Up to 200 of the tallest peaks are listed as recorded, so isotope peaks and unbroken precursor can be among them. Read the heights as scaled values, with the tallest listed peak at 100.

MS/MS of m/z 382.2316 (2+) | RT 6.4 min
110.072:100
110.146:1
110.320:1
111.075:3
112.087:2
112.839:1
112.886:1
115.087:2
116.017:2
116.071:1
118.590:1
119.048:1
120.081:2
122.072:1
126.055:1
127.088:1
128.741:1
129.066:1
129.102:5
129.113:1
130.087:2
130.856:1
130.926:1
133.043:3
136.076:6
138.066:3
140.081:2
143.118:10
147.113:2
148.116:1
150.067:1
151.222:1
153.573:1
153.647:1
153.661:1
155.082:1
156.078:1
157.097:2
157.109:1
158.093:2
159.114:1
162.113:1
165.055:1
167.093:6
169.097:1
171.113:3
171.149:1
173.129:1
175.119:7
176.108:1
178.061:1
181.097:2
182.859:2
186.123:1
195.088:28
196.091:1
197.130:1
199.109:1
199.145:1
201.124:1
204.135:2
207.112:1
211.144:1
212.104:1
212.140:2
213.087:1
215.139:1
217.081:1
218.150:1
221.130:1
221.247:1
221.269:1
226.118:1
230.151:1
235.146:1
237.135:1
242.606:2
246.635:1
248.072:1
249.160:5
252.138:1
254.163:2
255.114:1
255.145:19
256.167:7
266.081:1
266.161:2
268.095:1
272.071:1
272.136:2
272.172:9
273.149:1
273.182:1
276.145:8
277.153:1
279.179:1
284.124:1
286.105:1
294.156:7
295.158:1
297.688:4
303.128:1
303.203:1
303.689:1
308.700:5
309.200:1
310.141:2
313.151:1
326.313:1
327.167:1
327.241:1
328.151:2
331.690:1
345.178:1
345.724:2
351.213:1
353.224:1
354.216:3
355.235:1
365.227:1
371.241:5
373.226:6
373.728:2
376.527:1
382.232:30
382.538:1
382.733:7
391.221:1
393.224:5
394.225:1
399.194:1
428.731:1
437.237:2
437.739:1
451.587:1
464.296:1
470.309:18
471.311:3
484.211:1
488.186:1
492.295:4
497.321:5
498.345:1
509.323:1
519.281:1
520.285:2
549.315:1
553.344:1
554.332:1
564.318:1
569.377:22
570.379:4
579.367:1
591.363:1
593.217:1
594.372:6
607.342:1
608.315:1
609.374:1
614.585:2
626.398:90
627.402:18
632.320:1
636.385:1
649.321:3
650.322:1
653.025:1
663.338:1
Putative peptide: HGVVVPR - very strong
Molecular formula: C34H58N12O8 | Theoretical neutral mass: 762.4501 Da | Precursor error: -1.8 ppm | Bonds covered: 6 of 6 | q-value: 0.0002 | Source protein: UTP--glucose-1-phosphate uridylyltransferase (UGP1, P32861) | Protein positions: 375-381 | Taxon: Saccharomyces cerevisiae | Neutral mass: 762.449 Da | Order not fixed by the main ion series: none
Ions assigned: 110.072 -> immonium H | 111.075 -> immonium H+i | 112.087 -> immonium R-NH3 | 129.102 -> int. GV-CO | 129.113 -> immonium R | 157.097 -> int. GV | 157.109 -> y1-H2O | 158.093 -> y1-NH3 | 167.093 -> a2 | 171.149 -> int. VV-CO | 175.119 -> y1 | 195.088 -> b2 | 196.091 -> b2+i | 197.130 -> int. VP | 199.145 -> int. VV | 254.163 -> y2-H2O | 255.145 -> y2-NH3 | 256.167 -> int. GVV | 266.161 -> a3 | 272.172 -> y2 | 276.145 -> b3-H2O | 294.156 -> b3 | 295.158 -> b3+i | 354.216 -> y3-NH3 | 355.235 -> int. GVVV | 365.227 -> a4 | 371.241 -> y3 | 373.226 -> precursor-H2O^2 | 373.728 -> precursor-H2O^2+i | 382.232 -> precursor^2 | 382.733 -> precursor^2+i | 393.224 -> b4 | 394.225 -> b4+i | 464.296 -> a5 | 470.309 -> y4 | 471.311 -> y4+i | 492.295 -> b5 | 569.377 -> y5 | 570.379 -> y5+i | 609.374 -> y6-NH3 | 626.398 -> y6 | 627.402 -> y6+i

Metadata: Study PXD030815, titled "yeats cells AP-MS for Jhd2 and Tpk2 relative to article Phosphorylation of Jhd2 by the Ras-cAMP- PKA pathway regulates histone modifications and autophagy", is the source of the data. Origin (species): Saccharomyces cerevisiae. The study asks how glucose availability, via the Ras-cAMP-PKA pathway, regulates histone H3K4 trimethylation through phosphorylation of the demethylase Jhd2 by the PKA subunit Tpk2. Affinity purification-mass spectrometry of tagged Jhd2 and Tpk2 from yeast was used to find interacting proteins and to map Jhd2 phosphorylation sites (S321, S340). Sample details: material: affinity-purified protein complexes from cell lysate; medium: YPD rich medium; time: grown to OD600 1.0; extract: anti-FLAG or IgG bead affinity purification, on-bead trypsin digest. For digestion, trypsin was used. Setup: Q Exactive HF, HCD.